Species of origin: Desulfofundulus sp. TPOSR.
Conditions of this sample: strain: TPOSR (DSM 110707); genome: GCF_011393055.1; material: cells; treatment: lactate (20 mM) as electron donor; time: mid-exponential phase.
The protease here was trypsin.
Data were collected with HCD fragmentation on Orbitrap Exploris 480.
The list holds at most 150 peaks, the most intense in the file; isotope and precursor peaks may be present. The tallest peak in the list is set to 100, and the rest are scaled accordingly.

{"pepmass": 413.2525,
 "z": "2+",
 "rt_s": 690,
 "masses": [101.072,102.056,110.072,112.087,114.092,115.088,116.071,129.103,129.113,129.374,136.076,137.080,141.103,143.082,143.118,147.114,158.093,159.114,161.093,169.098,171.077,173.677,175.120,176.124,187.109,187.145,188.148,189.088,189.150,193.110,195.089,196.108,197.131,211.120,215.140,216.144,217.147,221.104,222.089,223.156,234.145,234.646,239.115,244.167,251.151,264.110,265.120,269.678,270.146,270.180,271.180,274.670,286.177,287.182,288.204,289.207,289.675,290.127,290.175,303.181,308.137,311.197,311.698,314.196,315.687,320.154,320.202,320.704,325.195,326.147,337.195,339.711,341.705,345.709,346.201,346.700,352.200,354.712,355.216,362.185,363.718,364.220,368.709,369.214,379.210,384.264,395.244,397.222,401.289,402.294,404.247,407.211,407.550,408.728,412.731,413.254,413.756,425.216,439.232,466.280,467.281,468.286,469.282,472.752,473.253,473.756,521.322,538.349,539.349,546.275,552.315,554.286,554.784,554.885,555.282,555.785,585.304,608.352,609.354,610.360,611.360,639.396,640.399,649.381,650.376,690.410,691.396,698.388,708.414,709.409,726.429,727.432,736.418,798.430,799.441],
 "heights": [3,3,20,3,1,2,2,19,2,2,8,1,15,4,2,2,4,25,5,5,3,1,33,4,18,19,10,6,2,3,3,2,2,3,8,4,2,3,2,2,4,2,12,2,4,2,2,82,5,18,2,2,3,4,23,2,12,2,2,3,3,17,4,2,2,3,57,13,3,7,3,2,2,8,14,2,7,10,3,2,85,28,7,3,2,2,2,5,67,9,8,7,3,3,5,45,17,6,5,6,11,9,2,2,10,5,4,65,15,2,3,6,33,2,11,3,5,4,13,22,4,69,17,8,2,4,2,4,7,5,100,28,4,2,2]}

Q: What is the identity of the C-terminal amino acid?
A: Arginine, i.e. R.

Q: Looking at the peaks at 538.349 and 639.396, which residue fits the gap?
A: They sit 101.047 apart, and that matches threonine (T) (residue mass 101.048).

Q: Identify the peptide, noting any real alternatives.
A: VSTHILR (99%)

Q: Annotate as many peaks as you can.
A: [(110.072, "imm. H"), (112.087, "imm. R-NH3"), (129.113, "imm. R"), (158.093, "y(1)-NH3"), (159.114, "a(2)"), (161.093, "internal-ST-CO"), (169.098, "b(2)-H2O"), (171.077, "internal-ST-H2O"), (175.120, "y(1)"), (176.124, "y(1) isotope"), (187.109, "b(2)"), (189.088, "internal-ST"), (211.120, "internal-TH-CO"), (221.104, "internal-TH-H2O"), (223.156, "internal-HI-CO"), (239.115, "internal-TH"), (251.151, "internal-HI"), (269.678, "y(4)++"), (270.146, "b(3)-H2O"), (270.180, "y(4)++ isotope"), (271.180, "y(2)-NH3"), (288.204, "y(2)"), (289.207, "y(2) isotope"), (308.137, "internal-STH-H2O"), (311.197, "y(5)-H2O++"), (311.698, "y(5)-H2O++ isotope"), (320.202, "y(5)++"), (320.704, "y(5)++ isotope"), (326.147, "internal-STH"), (352.200, "internal-THI"), (354.712, "y(6)-H2O++"), (355.216, "y(6)-H2O++ isotope"), (363.718, "y(6)++"), (364.220, "y(6)++ isotope"), (384.264, "y(3)-NH3"), (397.222, "a(4)"), (401.289, "y(3)"), (402.294, "y(3) isotope"), (404.247, "parent-H2O++"), (413.254, "parent++"), (413.756, "parent++ isotope"), (425.216, "b(4)"), (439.232, "internal-STHI"), (521.322, "y(4)-NH3"), (538.349, "y(4)"), (539.349, "y(4) isotope"), (639.396, "y(5)"), (640.399, "y(5) isotope"), (708.414, "y(6)-H2O"), (709.409, "y(6)-NH3"), (726.429, "y(6)"), (727.432, "y(6) isotope")]

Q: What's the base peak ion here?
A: m/z 726.429 corresponds to y(6), i.e. the last 6 residues (STHILR), charge 1+.